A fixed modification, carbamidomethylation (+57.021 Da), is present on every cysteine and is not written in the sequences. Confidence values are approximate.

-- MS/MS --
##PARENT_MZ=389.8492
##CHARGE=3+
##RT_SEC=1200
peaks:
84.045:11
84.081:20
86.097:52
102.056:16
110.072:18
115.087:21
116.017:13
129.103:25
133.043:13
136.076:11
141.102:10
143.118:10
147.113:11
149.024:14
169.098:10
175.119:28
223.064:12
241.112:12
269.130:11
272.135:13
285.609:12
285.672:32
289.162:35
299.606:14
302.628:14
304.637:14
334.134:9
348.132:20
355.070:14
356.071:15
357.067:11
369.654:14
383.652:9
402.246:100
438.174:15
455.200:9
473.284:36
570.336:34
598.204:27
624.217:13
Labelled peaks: y(3) = 402.25, L/I immonium = 86.10, y(4) = 473.28, y(2) = 289.16, y(5) = 570.34, y(5)(2+) = 285.67, y(1) = 175.12, b(5) = 598.20, b(6)(2+) = 348.13, H immonium = 110.07, E immonium = 102.06, b(4) = 438.17, b(5)(2+) = 299.61, y(2)-NH3 = 272.14, C(cam) immonium = 133.04, E-H2O immonium = 84.05, int. PA-CO = 141.10, int. PA = 169.10, b(7)(2+) = 383.65
Sequence: GNHECPAINR 0.99
Precursor mass error: +0.6 ppm | Matched intensity: 63% | Cleavages seen: 6 of 9 | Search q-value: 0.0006 | Neutral mass: 1166.526 Da | Stretches of unproven order: G1-E4

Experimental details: The study covers Caenorhabditis briggsae and Pristionchus pacificus. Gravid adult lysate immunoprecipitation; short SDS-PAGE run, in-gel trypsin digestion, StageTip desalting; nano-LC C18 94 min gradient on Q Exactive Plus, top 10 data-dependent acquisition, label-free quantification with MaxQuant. Conditions of this sample: material: whole animals (gravid adults); genotype: wild type; treatment: IgG control (rabbit IgG); time: adult; extract: immunoprecipitation. Protease used: trypsin. Acquisition details: instrument Q Exactive Plus, fragmentation HCD.